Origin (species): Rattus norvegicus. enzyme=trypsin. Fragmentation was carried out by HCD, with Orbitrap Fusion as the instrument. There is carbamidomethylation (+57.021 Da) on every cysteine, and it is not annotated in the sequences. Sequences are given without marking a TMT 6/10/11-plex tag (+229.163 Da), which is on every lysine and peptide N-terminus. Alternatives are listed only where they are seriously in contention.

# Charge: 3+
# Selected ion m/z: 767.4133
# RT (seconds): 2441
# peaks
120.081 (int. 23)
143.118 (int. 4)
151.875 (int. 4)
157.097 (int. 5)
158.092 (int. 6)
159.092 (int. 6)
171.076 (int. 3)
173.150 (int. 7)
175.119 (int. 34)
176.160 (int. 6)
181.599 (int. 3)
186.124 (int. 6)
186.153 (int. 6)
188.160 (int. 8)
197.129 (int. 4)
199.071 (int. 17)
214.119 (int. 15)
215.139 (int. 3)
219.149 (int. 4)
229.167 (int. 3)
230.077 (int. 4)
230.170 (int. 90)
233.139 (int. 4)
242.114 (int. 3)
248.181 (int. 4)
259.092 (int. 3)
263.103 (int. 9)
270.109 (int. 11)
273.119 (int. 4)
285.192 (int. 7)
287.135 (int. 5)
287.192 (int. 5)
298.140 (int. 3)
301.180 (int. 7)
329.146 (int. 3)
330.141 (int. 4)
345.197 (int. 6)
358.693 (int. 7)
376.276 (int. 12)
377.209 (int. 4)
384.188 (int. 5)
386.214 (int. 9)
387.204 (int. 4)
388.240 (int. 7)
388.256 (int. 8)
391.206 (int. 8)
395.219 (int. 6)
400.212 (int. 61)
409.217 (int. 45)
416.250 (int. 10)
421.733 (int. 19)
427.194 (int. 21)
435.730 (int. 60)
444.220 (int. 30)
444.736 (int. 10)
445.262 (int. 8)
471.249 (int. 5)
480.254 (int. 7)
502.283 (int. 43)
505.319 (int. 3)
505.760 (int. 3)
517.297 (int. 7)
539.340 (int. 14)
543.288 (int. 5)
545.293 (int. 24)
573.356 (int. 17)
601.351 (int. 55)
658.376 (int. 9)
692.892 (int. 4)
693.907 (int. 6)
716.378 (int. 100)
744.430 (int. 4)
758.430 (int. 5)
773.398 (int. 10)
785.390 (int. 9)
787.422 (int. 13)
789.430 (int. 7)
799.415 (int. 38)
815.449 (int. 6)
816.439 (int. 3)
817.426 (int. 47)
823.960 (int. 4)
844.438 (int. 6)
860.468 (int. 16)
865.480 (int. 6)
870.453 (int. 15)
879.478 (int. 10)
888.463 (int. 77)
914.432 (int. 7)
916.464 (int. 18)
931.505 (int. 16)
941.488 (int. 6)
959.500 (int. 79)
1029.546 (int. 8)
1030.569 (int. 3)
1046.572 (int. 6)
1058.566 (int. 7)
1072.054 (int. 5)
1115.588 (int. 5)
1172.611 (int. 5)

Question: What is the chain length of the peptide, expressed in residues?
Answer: 15 residues in total.

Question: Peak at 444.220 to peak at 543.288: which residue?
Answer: Observed difference: 99.068. Matching residue: valine (V). Residue mass: 99.068.

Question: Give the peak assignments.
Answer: tag ion = 230.17, a(5) = 888.46, y(1) = 175.12, y(4) = 444.22, b(2) = 545.29, y(4)-NH3 = 427.19, b(5) = 916.46, b(4) = 787.42, b(10)++ = 879.48, b(1) = 416.25, y(7) = 785.39, b(3) = 658.38, a(1) = 388.26, b(6) = 1029.55, a(2) = 517.30, y(8) = 914.43, b(7)++ = 693.91, imm W = 159.09, b(9)++ = 815.45, y(1)-NH3 = 158.09, y(5) = 543.29, b(8)++ = 758.43, y(3)-NH3 = 330.14, y(2)-NH3 = 273.12, y(10)++ = 692.89

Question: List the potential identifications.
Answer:
1. WEIEELKENQVPGDR (confidence 99%)

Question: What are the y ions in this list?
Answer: y1, y4, y5, y7, y8 and y10.